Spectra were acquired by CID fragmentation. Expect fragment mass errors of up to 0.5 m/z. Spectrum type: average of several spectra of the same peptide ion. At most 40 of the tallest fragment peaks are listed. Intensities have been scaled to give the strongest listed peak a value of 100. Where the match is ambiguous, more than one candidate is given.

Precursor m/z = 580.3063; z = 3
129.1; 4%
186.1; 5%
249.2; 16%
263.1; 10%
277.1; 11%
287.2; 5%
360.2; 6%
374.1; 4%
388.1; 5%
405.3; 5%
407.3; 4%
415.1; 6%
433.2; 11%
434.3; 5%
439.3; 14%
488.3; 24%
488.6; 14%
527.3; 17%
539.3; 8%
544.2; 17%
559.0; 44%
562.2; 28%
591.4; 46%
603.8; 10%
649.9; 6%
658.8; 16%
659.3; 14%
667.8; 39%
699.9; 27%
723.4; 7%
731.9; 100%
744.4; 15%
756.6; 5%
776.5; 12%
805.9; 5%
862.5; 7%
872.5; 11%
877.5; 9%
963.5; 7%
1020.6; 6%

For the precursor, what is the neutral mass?
With 1.00728 as the proton mass, (m/z − 1.00728) × 3 = 1737.897 Da.

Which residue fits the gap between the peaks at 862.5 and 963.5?
The step is 101.0; threonine (T) has residue mass 101.0 and matches it.

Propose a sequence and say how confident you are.
#1 YLKQEAETGKPVTM(+15.99)K, probability 99%

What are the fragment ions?
y1-H2O at 129.1 | a2 at 249.2 | b2 or y2-NH3 at 277.1 | b3 at 405.3 | y8++ at 439.3 | y13+++ at 488.3 | y10++ at 539.3 | y5 at 591.4 | y11++ at 603.8 | y12-H2O++ at 658.8 | y12++ at 667.8 | y13++ at 731.9 | y7 at 776.5 | b7 at 862.5 | y8 at 877.5 | b8 at 963.5 | b9 at 1020.6

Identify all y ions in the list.
y5, y7, y8, y10, y11, y12 and y13.

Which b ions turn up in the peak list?
b3, b7, b8 and b9.

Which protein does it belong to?
Cytochrome P450 3A1 (Cyp3a1, P04800), residues 159 to 173; it is shared, with other genes numbering 1.